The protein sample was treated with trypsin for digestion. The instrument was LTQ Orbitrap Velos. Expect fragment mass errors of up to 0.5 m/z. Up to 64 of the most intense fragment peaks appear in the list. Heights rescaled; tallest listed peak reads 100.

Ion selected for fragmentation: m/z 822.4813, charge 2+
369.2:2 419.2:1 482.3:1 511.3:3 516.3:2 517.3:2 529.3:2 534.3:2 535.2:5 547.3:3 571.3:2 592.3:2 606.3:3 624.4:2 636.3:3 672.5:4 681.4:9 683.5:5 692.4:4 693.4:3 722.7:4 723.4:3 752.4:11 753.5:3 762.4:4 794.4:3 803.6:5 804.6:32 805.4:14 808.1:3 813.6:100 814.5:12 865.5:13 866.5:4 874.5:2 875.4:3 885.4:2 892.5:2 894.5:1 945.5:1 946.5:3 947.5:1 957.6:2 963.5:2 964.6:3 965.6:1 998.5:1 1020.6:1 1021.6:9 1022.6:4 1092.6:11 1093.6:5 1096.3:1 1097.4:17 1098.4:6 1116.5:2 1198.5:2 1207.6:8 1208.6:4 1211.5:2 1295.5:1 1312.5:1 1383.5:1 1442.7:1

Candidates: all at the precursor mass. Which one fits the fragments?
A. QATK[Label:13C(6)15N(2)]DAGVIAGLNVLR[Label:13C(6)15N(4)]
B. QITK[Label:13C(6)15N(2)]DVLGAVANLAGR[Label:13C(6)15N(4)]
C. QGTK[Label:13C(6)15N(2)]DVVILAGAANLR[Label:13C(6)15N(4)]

A

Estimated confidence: 0.99
Peak labels:
p-H2O++: 813.6
y8+: 865.5
y7+: 752.4
y11+: 1092.6
y6+: 681.4
y10+: 1021.6
y12+: 1207.6
b5-NH3+: 535.2
y11+ isotope: 1093.6
y12+ isotope: 1208.6
b8-NH3+: 762.4
y8+ isotope: 866.5
y10+ isotope: 1022.6
y13++: 672.5
y9+: 964.6
y4+: 511.3
y7+ isotope: 753.5
b9-NH3+: 875.4
b10-NH3+: 946.5
b5-H2O+: 534.3
y5+: 624.4
b10+: 963.5
b9+: 892.5
y9+ isotope: 965.6